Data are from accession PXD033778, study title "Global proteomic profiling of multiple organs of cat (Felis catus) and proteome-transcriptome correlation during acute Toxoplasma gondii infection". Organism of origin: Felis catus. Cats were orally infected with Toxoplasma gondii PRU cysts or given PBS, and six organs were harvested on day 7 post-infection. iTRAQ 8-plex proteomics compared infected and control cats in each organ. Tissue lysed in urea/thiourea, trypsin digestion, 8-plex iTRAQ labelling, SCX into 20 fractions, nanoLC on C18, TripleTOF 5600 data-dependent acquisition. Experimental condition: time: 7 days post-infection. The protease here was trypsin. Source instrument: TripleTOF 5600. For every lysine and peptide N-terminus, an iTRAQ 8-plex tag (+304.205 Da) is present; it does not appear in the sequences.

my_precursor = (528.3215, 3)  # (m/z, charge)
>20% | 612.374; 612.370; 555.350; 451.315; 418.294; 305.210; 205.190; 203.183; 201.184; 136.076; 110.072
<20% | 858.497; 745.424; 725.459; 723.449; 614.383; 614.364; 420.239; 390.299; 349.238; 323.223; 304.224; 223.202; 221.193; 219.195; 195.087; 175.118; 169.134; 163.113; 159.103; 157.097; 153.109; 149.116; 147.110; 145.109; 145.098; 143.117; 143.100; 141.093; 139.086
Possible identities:
  IHGILMYK [very high, 99%]
Modified residues: only the fixed ones; Molecular formula: C60[13C]14H123N17[15N]2O16S; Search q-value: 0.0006; Order taken from the database: none
Marked peaks:
* 418.294 = b1
* 110.072 = Imm-H
* 612.374 = b3
* 451.315 = y1
* 555.350 = b2
* 305.210 = cleaved tag
* 136.076 = Imm-Y
* 390.299 = a1
* 725.459 = b4
* 614.383 = y2
* 195.087 = int HG
* 745.424 = y3
* 858.497 = y4